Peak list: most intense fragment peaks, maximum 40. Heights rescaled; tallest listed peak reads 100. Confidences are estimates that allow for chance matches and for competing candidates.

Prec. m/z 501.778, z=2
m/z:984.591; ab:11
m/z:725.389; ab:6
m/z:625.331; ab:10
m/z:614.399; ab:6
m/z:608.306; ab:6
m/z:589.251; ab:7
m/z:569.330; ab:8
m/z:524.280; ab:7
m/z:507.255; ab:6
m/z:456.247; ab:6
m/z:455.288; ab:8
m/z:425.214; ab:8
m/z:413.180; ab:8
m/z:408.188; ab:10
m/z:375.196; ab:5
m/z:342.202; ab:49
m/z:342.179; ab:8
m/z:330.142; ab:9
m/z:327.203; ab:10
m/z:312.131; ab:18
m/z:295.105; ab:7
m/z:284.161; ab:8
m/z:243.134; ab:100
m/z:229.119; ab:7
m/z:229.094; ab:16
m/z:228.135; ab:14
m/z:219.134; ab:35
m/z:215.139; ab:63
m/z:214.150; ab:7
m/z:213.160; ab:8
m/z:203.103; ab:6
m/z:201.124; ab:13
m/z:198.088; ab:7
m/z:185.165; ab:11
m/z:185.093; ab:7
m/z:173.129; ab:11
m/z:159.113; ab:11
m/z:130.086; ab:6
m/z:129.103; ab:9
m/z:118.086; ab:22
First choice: IEVINNTTV (secure, 99%)
PTMs: none | Chemical formula: C43H75N11O16 | Monoisotopic mass: 1001.5393 Da | Matched intensity: 73% | Bonds covered: 6 of 8 | Source protein: Kinesin-like protein KIF23 (KIF23, Q02241) | Protein positions: 44-52 | Taxon: Homo sapiens
Fragment ions:
118.09  y1
185.09  internal-TT-H2O
185.17  internal-VI-CO
201.12  y2-H2O
203.10  internal-TT
213.16  internal-VI
215.14  a2
219.13  y2
228.14  internal-IN
229.09  internal-NN
229.12  internal-EV
243.13  b2
312.13  internal-NNT-H2O
327.20  internal-VIN
330.14  internal-NNT
342.18  internal-INN
342.20  b3
455.29  b4
456.25  internal-EVIN
569.33  b5

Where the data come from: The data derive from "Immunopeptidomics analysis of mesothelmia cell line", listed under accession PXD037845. The sample comes from Homo sapiens. The samples were not digested with a protease. Data were collected on Orbitrap Fusion.